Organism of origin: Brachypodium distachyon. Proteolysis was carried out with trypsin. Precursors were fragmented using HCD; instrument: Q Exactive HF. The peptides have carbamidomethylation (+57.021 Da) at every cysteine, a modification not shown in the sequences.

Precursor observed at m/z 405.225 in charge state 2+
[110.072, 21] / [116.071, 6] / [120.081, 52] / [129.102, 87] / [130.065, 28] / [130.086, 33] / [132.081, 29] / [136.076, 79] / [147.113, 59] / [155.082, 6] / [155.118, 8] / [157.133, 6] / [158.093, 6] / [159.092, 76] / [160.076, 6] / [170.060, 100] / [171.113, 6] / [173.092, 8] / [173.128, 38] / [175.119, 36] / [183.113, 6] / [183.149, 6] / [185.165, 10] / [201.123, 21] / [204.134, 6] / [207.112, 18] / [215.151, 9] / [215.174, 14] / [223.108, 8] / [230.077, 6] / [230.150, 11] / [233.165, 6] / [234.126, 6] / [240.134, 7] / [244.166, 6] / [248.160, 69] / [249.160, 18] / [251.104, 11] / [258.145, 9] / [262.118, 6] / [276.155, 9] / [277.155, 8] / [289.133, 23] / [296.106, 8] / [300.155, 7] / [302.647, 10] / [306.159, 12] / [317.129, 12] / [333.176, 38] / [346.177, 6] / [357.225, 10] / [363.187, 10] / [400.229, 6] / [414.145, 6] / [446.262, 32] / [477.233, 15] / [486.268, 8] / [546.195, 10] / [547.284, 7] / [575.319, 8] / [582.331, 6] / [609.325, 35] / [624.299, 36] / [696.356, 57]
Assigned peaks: y1-H2O = 129.102 | y1-NH3 = 130.086 | immonium Y = 136.076 | y1 = 147.113 | a2 = 173.128 | b2-H2O = 183.113 | b2 = 201.123 | y2-H2O = 258.145 | y2 = 276.155 | internal LGQ(+0.98) = 300.155 | y3 = 333.176 | b3-H2O = 346.177 | y4 = 446.262 | y5 = 609.325 | y6 = 696.356
Sequence: LSYLGQ(+0.98)K
Match confidence: almost certain
Mods: deamidation on Q6
Share of listed intensity explained: 39%
Taxon: Brachypodium distachyon
Order taken from the database: none